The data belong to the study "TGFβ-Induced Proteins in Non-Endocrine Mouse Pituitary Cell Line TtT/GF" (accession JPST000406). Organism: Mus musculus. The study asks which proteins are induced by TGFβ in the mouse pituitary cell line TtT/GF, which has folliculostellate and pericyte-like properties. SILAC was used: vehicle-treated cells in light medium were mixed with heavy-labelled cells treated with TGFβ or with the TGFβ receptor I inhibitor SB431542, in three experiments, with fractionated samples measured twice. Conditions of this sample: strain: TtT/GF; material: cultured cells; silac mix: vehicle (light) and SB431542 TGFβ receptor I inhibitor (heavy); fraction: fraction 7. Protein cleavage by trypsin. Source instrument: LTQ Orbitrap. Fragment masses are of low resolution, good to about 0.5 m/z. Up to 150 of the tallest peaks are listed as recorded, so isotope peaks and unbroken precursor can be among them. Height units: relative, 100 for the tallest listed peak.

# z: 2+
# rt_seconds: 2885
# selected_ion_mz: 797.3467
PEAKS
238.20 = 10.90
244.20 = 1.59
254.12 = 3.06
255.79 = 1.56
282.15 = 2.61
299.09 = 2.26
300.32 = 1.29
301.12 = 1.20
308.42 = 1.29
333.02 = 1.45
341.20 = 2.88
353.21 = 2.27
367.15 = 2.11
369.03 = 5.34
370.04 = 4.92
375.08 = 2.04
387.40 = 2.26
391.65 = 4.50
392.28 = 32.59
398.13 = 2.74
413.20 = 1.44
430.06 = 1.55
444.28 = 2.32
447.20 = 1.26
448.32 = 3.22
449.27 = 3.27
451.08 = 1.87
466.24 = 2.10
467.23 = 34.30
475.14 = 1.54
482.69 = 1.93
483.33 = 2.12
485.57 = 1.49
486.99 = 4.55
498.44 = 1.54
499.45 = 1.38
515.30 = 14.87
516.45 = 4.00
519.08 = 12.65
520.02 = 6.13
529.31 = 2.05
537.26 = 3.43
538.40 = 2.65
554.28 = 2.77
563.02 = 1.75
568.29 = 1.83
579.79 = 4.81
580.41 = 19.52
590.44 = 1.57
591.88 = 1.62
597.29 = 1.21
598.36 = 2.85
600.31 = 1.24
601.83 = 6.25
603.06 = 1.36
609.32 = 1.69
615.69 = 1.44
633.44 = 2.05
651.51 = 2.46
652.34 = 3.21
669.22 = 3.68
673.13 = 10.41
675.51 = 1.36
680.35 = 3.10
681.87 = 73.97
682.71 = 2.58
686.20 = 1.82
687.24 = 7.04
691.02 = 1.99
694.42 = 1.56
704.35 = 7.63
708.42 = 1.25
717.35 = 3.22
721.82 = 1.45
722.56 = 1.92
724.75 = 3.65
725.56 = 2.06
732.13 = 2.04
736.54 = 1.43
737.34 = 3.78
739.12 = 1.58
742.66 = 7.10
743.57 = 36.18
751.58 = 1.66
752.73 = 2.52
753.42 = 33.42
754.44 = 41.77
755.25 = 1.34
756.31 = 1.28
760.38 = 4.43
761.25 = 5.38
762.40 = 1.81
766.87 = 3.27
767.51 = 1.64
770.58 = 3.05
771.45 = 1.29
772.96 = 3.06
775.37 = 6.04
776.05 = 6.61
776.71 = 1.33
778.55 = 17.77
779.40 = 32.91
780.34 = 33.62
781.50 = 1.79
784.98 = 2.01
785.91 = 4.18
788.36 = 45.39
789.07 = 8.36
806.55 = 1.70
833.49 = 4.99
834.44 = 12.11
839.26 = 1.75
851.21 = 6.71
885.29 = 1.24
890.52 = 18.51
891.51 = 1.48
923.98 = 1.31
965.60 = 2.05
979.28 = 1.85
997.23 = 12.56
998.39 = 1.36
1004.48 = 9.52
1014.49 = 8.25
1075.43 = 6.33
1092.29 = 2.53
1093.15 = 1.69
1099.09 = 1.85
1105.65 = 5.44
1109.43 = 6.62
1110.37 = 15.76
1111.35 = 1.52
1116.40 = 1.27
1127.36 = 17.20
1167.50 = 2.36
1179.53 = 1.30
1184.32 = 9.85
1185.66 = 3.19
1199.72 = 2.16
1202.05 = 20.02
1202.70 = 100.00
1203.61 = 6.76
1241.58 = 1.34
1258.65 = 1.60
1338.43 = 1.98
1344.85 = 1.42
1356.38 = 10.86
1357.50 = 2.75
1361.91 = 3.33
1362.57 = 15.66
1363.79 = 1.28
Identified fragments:
238.20 → y2
353.21 → y3
392.28 → b3
449.27 → y5-H2O
467.23 → y5
580.41 → y6
673.13 → y12-H2O 2+
681.87 → y12 2+
687.24 → b6-NH3
704.35 → b6
743.57 → y7
788.36 → precursor-H2O 2+
834.44 → b7-NH3
851.21 → b7
890.52 → y8
891.51 → y8 isotope
997.23 → b8-NH3
998.39 → b8-NH3 isotope
1004.48 → y9
1014.49 → b8
1105.65 → y10
1109.43 → b9-H2O
1110.37 → b9-NH3
1111.35 → b9-NH3 isotope
1127.36 → b9
1167.50 → b10-NH3
1184.32 → b10
1185.66 → y11-NH3
1202.70 → y11
1203.61 → y11 isotope
1356.38 → b12
1357.50 → b12 isotope
1362.57 → y12
Best match: C(cam)AC(cam)PTNFYLGGDGR(+6)
ID confidence: 99%
Precursor error: -1.2 ppm
Share of listed intensity explained: 53%
Bonds covered: 11 of 13
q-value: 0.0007
Organism: Mus musculus
Order not shown by the fragments: C1-A2, G13-R14